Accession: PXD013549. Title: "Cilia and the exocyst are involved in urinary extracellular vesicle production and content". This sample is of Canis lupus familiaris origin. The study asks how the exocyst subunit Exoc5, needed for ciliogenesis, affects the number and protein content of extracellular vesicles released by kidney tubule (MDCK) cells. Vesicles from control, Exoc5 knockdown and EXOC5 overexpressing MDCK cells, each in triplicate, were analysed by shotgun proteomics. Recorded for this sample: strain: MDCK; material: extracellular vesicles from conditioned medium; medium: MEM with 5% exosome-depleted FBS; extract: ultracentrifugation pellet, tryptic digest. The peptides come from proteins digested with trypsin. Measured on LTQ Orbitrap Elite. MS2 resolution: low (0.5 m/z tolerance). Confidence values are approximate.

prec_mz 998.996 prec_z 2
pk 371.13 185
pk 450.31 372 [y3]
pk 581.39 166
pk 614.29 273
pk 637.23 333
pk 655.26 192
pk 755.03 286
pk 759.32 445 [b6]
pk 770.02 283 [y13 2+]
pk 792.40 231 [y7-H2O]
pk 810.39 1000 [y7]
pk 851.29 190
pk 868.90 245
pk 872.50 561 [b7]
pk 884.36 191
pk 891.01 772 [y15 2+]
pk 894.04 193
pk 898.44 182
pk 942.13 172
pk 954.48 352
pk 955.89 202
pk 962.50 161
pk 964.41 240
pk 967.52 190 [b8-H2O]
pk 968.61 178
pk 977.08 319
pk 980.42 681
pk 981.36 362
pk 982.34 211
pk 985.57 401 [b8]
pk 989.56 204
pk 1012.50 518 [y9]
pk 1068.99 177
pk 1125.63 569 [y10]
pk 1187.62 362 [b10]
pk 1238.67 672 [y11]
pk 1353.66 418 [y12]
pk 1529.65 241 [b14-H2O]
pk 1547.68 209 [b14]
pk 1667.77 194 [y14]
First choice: TDLEK(cam)DIISDTSGDFRK
Reliability: 0.80
Other candidates: TDLE(cam)KDIISDTSGDFRK, 0.05
Positional isomers that this scan does not fully resolve.
Precursor neutral mass: 1995.977 Da